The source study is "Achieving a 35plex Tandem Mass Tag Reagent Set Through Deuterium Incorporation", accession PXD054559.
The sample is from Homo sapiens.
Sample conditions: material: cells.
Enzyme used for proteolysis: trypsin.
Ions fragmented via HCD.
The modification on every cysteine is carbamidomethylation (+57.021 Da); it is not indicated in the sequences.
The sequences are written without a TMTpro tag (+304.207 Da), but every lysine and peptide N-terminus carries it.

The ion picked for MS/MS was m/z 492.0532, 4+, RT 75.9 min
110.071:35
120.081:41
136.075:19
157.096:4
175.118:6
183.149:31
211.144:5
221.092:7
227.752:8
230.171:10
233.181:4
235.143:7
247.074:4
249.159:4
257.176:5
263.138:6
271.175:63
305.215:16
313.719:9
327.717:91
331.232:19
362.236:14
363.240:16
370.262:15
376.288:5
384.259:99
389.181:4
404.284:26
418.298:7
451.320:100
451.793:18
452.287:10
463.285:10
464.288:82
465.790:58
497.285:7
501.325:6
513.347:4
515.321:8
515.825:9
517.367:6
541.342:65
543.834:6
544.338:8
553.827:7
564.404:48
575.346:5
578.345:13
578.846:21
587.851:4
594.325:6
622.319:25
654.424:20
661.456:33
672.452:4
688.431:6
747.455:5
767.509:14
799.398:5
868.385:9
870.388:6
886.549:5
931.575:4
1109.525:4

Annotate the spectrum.
451.32: y1
564.40: y2
661.46: y3
331.23: y3^2
404.28: b1
541.34: b2
271.18: b2^2
654.42: b3
327.72: b3^2
767.51: b4
384.26: b4^2
465.79: b5^2
515.32: b6^2
543.83: b7^2
578.35: b8-H2O^2
376.29: a1
513.35: a2
157.10: VG internal
183.15: PL-CO internal
211.14: PL internal
235.14: YV-CO internal
263.14: YV internal
110.07: imm. H
136.08: imm. Y
305.22: whole tag
515.83: b6^2 isotope
544.34: b7^2 isotope

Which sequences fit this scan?
VHILYVGSMPLK [confident]

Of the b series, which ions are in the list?
b1, b2, b3, b4, b5, b6 and b7.

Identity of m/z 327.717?
Peak m/z 327.717 -> b3^2: the first 3 residues (VHI), charge 2+.

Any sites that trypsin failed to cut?
None.

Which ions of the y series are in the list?
y1, y2 and y3.